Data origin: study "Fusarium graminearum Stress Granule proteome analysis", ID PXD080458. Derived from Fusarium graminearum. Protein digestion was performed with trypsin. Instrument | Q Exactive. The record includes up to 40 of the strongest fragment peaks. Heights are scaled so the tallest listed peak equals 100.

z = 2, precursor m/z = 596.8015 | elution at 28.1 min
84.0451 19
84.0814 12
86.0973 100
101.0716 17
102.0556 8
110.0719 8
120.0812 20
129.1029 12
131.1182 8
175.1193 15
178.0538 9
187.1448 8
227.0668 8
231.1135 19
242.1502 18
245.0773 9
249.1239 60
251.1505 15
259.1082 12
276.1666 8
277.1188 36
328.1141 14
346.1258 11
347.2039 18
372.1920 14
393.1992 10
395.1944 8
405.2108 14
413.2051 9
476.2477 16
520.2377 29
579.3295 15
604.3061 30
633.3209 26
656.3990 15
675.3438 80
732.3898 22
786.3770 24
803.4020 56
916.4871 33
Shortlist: {"EFLQAQEATR": 0.99}
Bonds covered: 8 of 9
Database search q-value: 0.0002
Protein match: Vacuolar protein sorting-associated protein 17 (FUG_LOCUS187885, A0A2H3FCN6)
Residues: 401-410
Taxon: Gibberella zeae
Order not fixed by the main ion series: E1-F2
Peaks accounted for:
84.0451 19 immonium E-H2O
84.0814 12 ?
86.0973 100 immonium L/I
101.0716 17 immonium Q
102.0556 8 a1+
110.0719 8 ?
120.0812 20 immonium F
129.1029 12 ?
131.1182 8 ?
175.1193 15 y1+
178.0538 9 ?
187.1448 8 ?
227.0668 8 ?
231.1135 19 ?
242.1502 18 int LQ
245.0773 9 ?
249.1239 60 a2+
251.1505 15 ?
259.1082 12 b2-H2O+
276.1666 8 y2+
277.1188 36 b2+
328.1141 14 ?
346.1258 11 ?
347.2039 18 y3+
372.1920 14 b3-H2O+
393.1992 10 y7-H2O++
395.1944 8 ?
405.2108 14 ?
413.2051 9 ?
476.2477 16 y4+
520.2377 29 ?
579.3295 15 ?
604.3061 30 y5+
633.3209 26 ?
656.3990 15 ?
675.3438 80 y6+
732.3898 22 ?
786.3770 24 y7-NH3+
803.4020 56 y7+
916.4871 33 y8+